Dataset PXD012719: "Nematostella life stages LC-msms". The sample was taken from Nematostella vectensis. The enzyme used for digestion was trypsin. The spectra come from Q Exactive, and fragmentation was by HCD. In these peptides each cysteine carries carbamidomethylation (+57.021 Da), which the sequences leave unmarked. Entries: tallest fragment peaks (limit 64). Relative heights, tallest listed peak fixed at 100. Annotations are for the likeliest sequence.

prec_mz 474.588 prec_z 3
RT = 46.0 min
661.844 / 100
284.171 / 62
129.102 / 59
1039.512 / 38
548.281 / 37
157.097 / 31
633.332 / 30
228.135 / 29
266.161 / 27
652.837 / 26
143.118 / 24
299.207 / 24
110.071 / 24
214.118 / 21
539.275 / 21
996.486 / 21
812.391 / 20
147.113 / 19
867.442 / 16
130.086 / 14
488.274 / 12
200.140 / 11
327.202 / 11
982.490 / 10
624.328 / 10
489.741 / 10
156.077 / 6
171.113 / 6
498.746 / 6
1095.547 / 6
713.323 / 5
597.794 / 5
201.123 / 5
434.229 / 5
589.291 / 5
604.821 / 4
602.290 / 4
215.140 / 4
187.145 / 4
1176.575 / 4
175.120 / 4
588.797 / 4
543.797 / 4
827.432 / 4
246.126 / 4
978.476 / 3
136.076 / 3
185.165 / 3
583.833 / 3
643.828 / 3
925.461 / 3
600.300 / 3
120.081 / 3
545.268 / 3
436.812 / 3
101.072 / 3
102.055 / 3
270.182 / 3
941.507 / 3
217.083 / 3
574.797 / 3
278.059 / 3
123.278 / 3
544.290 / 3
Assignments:
- 147.11: y1 +K
- 284.17: y2 +H
- 867.44: y7
- 434.23: y7^2+
- 996.49: y8 +E
- 498.75: y8^2+
- 1095.55: y9 +V
- 548.28: y9^2+
- 604.82: y10^2+ +I
- 633.33: y11^2+ +G
- 661.84: y12^2+ +G
- 157.10: b2 +VG
- 214.12: b3 +G
- 327.20: b4 +I
- 130.09: y1-NH3
- 266.16: y2-H2O
- 978.48: y8-H2O
- 489.74: y8-H2O^2+
- 539.28: y9-H2O^2+
- 624.33: y11-H2O^2+
- 652.84: y12-H2O^2+
- 129.10: a2
- 299.21: a4
- 143.12: int(GI-CO)
- 171.11: int(GI)
- 228.14: int(GGI)
- 270.18: int(GIV)
- 102.06: Imm-E
- 110.07: Imm-H
Proposed sequence: VGGIVETNRPDHK 0.99
Chemical formula: C60H100N20O20
Theoretical neutral mass: 1420.7423 Da
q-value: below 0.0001
Neutral mass: 1420.742 Da
Order not fixed by the main ion series: T7-D11